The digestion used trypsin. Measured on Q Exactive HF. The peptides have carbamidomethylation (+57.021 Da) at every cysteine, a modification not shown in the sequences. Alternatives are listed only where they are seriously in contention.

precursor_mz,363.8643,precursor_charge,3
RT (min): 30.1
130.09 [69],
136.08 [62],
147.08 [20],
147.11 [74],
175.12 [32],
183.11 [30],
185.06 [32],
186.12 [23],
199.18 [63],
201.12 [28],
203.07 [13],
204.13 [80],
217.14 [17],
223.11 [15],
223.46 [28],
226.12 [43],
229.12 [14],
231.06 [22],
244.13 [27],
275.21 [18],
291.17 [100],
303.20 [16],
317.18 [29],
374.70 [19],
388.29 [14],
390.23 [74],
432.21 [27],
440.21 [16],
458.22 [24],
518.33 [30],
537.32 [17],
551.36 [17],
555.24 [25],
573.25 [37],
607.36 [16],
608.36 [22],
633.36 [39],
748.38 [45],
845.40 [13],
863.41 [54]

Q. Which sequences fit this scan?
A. {"LLDDDKVSGK": "99%"}

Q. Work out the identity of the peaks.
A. 147.11 -> y1 +K | 204.13 -> y2 +G | 291.17 -> y3 +S | 390.23 -> y4 +V | 518.33 -> y5 +K | 633.36 -> y6 +D | 317.18 -> y6++ | 748.38 -> y7 +D | 374.70 -> y7++ | 863.41 -> y8 +D | 432.21 -> y8++ | 130.09 -> y1-NH3 | 186.12 -> y2-H2O | 845.40 -> y8-H2O | 199.18 -> a2 | 201.12 -> internal-LD-CO | 203.07 -> internal-DD-CO | 229.12 -> internal-LD | 231.06 -> internal-DD | 244.13 -> internal-DK | 458.22 -> internal-DDKV

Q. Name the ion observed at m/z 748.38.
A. m/z 748.38, ion y7, the last 7 residues (DDKVSGK), charge 1+.

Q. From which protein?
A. Aldehyde dehydrogenase (KK1_032784, A0A151RT03), residues 317 to 326.